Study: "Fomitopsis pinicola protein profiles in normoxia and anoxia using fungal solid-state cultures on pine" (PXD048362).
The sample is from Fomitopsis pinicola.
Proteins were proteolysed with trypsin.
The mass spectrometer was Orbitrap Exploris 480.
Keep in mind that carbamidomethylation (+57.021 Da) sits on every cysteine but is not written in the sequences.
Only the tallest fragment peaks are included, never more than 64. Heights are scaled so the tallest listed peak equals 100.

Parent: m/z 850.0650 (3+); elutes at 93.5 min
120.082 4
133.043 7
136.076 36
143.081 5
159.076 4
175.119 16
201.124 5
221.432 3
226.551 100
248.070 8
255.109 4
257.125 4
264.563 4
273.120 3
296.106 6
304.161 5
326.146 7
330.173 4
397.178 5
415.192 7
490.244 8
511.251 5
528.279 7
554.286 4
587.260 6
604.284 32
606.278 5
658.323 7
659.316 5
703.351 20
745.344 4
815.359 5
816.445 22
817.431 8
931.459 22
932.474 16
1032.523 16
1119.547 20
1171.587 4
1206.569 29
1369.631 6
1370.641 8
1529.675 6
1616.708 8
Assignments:
175.119	y1 +R
304.161	y2 +E
490.244	y3 +W
604.284	y4 +N
703.351	y5 +V
816.445	y6 +L
931.459	y7 +D
1032.523	y8 +T
1119.547	y9 +S
1206.569	y10 +S
1369.631	y11 +Y
1529.675	y12 +C
1616.708	y13 +S
143.081	b2 +AA
257.125	b3 +N
415.192	b5 +SA
528.279	b6 +L
932.474	b10
587.260	y4-NH3
326.146	b4-H2O
397.178	b5-H2O
511.251	b6-NH3
658.323	b7-NH3
745.344	b8-NH3
159.076	int. SA
248.070	int. SC
255.109	int. ANS-H2O
273.120	int. ANS
120.082	imm F
133.043	imm C(cam)
136.076	imm Y
1370.641	y11+i
Top candidate: AANSALFSAVSCYSSTDLVNWER
Confidence in the match: very strong
Calculated monoisotopic mass: 2547.1700 Da; Intensity explained: 70%; Cleavages seen: 17 of 22; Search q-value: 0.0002; Observed mass: 2547.173 Da; Order not shown by the fragments: S4-A5, F7-V10